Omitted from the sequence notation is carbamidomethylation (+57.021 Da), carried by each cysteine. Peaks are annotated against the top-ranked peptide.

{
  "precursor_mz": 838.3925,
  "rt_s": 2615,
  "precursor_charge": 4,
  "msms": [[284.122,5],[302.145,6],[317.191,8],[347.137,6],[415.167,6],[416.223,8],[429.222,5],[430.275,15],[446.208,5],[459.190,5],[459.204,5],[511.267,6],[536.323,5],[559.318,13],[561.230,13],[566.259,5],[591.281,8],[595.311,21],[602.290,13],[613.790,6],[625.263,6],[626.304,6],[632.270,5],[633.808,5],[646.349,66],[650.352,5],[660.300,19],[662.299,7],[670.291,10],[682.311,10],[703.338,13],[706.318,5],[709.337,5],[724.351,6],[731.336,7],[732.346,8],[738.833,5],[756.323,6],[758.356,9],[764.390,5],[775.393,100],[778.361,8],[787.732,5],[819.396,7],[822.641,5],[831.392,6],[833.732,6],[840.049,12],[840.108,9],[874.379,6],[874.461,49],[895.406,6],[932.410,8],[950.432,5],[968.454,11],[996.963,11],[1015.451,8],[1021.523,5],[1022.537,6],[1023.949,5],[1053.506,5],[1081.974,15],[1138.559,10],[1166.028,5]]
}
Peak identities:
m/z 317.191: y3 +AAR
m/z 430.275: y4 +L
m/z 559.318: y5 +E
m/z 646.349: y6 +S
m/z 775.393: y7 +E
m/z 874.461: y8 +V
m/z 1021.523: y9 +F
m/z 511.267: y9++
m/z 595.311: y11++ +PA
m/z 561.230: b5
m/z 660.300: b6 +V
m/z 731.336: b7 +A
m/z 950.432: b18++
m/z 1023.949: b19++ +F
m/z 758.356: y7-NH3
m/z 429.222: y8-NH3++
m/z 284.122: b3-H2O
m/z 415.167: b4-H2O
m/z 1015.451: b19-NH3++
m/z 703.338: a7
m/z 347.137: int(SMQ)
m/z 446.208: int(VSMQ)
m/z 459.204: int(ESEL)
Assignment: DVSMQVASMGADTLSYKDFDPAFVESELAAR - 90%
Modified residues: none
Chemical formula: C145H224N36O51S2
Precursor mass error: -2.2 ppm
Intensity explained: 57%
Backbone bonds with an ion: 13 of 30
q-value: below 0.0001
Measured neutral mass: 3349.541 Da
Stretches of unproven order: D1-Q5, S8-D18, P21-A22, A29-R31

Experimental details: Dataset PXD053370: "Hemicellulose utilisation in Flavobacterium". Source species: Flavobacterium sp. F52. Cultures harvested at mid-late growth, lysed by boiling in LDS buffer, single SDS-PAGE gel band excised, reduced/alkylated, trypsin digested; nanoLC-ESI-MS/MS on Orbitrap Fusion, 60 min gradient, 25 cm column; MaxQuant LFQ. Recorded for this sample: material: whole cells; medium: minimal A medium with glucose. enzyme=trypsin. Source instrument: Orbitrap Fusion.